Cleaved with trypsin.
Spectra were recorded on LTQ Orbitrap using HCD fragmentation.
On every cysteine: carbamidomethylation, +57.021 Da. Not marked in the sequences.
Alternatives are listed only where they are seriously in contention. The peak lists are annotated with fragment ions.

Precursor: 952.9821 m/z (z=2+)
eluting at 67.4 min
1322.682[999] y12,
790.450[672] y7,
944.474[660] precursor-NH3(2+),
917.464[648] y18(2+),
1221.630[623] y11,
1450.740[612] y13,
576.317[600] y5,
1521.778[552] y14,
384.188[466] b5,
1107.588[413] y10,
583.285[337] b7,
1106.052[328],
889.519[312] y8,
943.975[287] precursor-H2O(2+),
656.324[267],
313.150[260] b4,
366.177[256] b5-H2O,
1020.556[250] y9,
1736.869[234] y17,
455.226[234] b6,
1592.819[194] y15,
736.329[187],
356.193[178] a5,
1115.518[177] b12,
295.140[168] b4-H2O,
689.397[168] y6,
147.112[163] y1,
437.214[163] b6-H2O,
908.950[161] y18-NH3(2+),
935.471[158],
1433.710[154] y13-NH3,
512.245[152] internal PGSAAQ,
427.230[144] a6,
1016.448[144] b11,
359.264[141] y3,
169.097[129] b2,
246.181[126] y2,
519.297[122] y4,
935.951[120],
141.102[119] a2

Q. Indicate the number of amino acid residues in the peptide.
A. The peptide is 19 residues long.

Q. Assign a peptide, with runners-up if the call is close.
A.
  APGSAAQTNSMVTLGCLVK (confident, 99%)